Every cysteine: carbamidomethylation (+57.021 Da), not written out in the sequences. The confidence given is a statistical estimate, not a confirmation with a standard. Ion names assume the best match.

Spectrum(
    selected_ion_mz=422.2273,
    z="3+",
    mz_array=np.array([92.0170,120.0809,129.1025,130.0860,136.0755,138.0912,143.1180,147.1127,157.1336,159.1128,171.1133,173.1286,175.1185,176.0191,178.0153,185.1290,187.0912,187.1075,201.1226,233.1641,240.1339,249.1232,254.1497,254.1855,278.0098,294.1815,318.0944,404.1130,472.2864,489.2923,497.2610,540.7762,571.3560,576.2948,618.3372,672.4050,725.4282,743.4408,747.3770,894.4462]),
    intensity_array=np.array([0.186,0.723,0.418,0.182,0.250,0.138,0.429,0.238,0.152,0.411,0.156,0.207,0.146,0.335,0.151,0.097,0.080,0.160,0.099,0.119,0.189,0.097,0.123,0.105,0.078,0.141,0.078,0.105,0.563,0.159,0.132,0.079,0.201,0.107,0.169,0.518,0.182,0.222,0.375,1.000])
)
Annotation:
mz,ion
120.0809,immonium F
129.1025,y(1)-H2O
130.0860,y(1)-NH3
147.1127,y(1)
157.1336,a(2)
185.1290,b(2)
254.1497,b(3)-H2O
489.2923,y(3)
497.2610,y(7) 2+
540.7762,y(8) 2+
576.2948,y(9) 2+
618.3372,y(4)
747.3770,y(5)
894.4462,y(6)
Plausible peptides:
1) IASVFEEWRK (prob. 99%)
Elemental formula: C59H89N15O16; Calculated monoisotopic mass: 1263.6612 Da; Mass error: -0.9 ppm; Backbone bonds with an ion: 8 of 9; From protein: Alpha-2-macroglobulin family protein (SAMN05444388_103406, A0A1M5LCA2); Measured neutral mass: 1263.660 Da; Residues whose order the peaks leave open: W8-R9

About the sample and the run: Sample: Flavobacterium johnsoniae. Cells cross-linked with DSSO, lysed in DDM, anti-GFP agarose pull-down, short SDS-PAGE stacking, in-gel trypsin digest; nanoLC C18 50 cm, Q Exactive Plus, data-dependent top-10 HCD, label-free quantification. The sample: strain: CJ1827 (streptomycin-resistant derivative of ATCC 17061); material: cell lysate; medium: Casitone Yeast Extract (CYE); extract: anti-GFP co-immunoprecipitation after DSSO cross-linking. Proteins were cut into peptides with trypsin. Acquisition instrument: Q Exactive Plus. Where isotope peaks gave a fragment's charge, it was converted to its singly charged m/z.